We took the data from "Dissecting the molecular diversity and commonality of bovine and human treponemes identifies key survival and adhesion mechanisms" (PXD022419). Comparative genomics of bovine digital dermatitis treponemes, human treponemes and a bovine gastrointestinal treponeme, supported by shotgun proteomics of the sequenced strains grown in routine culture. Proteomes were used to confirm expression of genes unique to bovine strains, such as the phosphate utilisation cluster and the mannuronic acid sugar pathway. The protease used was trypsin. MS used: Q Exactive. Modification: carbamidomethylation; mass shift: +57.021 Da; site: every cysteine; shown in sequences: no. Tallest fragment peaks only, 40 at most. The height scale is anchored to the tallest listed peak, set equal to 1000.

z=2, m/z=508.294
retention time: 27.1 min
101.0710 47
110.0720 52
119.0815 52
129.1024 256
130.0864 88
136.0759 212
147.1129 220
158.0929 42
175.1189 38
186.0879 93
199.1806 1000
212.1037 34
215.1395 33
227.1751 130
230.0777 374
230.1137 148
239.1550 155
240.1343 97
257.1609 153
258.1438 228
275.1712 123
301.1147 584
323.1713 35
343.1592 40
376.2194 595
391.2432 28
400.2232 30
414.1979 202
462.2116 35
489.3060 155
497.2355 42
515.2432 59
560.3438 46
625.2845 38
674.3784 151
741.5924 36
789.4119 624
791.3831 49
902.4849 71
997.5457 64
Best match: IIDNAITQK
ID confidence: 0.99
Theoretical neutral mass: 1014.5710 Da; Backbone bonds with an ion: 8 of 8; Source protein: DNA polymerase I (polA, S6A494); Residues: 354-362; Measured neutral mass: 1014.573 Da; Order taken from the database: none
Ion assignments:
imm. Q	101.07
y1-H2O+	129.10
y1-NH3+	130.09
y1+	147.11
int. NA-CO	158.09
int. NA	186.09
a2+	199.18
int. TQ-H2O	212.10
int. IT	215.14
b2+	227.18
int. DN	230.08
int. TQ	230.11
y2-H2O+	257.16
y2-NH3+	258.14
y2+	275.17
int. DNA	301.11
int. IDN	343.16
y3+	376.22
int. IDNA	414.20
y4+	489.31
y5+	560.34
y6+	674.38
y7+	789.41
y8+	902.48